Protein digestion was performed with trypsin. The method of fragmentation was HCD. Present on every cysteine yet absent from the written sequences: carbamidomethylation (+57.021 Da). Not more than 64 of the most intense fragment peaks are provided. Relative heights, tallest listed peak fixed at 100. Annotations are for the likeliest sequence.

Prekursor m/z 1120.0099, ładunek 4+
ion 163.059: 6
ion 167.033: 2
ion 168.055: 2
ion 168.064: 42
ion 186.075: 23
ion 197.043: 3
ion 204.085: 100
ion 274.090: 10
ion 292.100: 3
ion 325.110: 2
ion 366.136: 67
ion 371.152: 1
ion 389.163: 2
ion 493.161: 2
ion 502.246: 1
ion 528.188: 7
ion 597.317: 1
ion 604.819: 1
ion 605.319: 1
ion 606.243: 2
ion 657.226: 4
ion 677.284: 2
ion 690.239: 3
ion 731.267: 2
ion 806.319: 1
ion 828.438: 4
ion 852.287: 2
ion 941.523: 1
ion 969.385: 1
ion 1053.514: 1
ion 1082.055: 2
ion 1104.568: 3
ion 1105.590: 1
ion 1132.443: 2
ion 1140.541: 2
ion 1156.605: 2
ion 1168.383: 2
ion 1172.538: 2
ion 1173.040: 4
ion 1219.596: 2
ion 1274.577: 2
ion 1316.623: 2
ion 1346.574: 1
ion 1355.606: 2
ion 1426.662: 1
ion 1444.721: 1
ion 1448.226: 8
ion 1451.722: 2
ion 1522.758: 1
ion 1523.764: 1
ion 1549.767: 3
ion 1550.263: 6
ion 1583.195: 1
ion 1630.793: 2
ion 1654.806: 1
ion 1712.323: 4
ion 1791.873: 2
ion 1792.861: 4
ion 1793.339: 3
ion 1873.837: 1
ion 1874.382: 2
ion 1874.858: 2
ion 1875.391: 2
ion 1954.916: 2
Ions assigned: 389.16 b4; 502.25 b5 +I; 828.44 b8 +LNV; 941.52 b9 +L; 1444.72 b14; 371.15 b4-18; 597.32 b6-18; 1523.76 b15-18; 168.06 HexNAc-2H2O oxonium; 186.08 HexNAc-H2O oxonium; 204.09 HexNAc oxonium; 366.14 HexHexNAc oxonium; 528.19 Hex2HexNAc oxonium; 1448.23 Y1^2; 1549.77 Y2^2; 1630.79 Y3^2; 1550.26 Y2^2+i
Candidates:
1) SDSVILNVLYGPDAPTISPLNTSYR plus an N-glycan near 1785 Da; its composition is open, 0.90
Measured neutral mass: 4476.010 Da